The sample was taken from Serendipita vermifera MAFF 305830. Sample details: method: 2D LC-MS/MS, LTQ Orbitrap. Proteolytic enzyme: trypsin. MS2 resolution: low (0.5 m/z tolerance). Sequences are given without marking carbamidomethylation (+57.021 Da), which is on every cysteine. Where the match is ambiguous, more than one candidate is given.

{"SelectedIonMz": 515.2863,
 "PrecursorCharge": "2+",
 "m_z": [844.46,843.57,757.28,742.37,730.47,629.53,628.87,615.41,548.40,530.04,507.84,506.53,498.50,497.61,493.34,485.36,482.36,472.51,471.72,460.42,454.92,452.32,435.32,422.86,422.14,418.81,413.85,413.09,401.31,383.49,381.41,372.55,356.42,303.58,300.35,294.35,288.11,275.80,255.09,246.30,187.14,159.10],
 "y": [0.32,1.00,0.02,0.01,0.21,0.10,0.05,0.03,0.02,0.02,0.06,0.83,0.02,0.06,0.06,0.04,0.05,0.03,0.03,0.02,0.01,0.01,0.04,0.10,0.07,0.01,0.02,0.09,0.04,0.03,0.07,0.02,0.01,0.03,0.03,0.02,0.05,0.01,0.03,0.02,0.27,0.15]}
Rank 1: SVLTFTSFK - high, 99%
Mods: none | Molecular formula: C49H76N10O14 | Theoretical neutral mass: 1028.5542 Da | Share of listed intensity explained: 76% | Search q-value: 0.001 | Protein: GMC oxidoreductase (M408DRAFT_290573, A0A0C3AT13) | Protein positions: 400-408 | Species: Serendipita vermifera | Measured neutral mass: 1028.558 Da
Annotation: a2 159.10 | b2 187.14 | b3 300.35 | y3 381.41 | b4-H2O 383.49 | b4 401.31 | y4 482.36 | p-H2O 2+ 506.53 | b5 548.40 | y5 629.53 | y6 730.47 | y7 843.57 | y7 M+1 844.46